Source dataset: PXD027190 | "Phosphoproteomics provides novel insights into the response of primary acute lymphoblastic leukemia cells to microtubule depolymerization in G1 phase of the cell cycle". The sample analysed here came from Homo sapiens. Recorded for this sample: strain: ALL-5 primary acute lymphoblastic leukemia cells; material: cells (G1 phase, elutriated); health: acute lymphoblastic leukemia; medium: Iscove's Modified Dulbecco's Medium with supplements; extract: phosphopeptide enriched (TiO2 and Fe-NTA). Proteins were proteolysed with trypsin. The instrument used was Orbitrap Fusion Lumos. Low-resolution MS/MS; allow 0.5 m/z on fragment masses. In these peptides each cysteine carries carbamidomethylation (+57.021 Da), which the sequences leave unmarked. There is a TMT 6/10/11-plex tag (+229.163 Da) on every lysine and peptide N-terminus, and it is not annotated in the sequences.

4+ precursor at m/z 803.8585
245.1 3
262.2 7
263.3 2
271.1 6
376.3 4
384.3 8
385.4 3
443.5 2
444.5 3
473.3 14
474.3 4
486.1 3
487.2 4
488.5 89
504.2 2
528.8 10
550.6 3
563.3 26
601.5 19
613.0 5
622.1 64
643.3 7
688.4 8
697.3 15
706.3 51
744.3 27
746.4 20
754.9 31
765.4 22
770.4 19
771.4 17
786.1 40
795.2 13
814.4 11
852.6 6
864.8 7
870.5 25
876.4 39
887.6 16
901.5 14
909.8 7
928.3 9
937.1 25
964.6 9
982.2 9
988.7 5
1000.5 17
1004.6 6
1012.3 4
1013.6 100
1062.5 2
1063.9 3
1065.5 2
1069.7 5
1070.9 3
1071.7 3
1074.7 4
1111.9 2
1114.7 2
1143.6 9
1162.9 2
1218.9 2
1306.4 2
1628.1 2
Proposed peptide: LLDLSDSTS(+79.97)VAS(+79.97)FPSADETDGNLPESR - weak; else LLDLSDS(+79.97)TSVAS(+79.97)FPSADETDGNLPESR - very weak; else LLDLSDST(+79.97)SVAS(+79.97)FPSADETDGNLPESR - very weak; else LLDLS(+79.97)DSTSVAS(+79.97)FPSADETDGNLPESR - very weak
Protein: Rho-associated protein kinase 1 (ROCK1, Q13464) | Taxon: Homo sapiens
Peak labels (top candidate): y2 (262.2); y8^2 (444.5); y4 (488.5); y5 (601.5); y14^2 (744.3); b13-H3PO4^2 (814.4); y16-H3PO4^2 (852.6); y8-NH3 (870.5); y8 (887.6); y16^2 (901.5); y17-H2O^2 (928.3); y17^2 (937.1); b16-H2O^2 (982.2); y9 (988.7); b8 (1074.7); b19-H3PO4^2 (1114.7); b9-H3PO4 (1143.6); b13-H3PO4 (1628.1)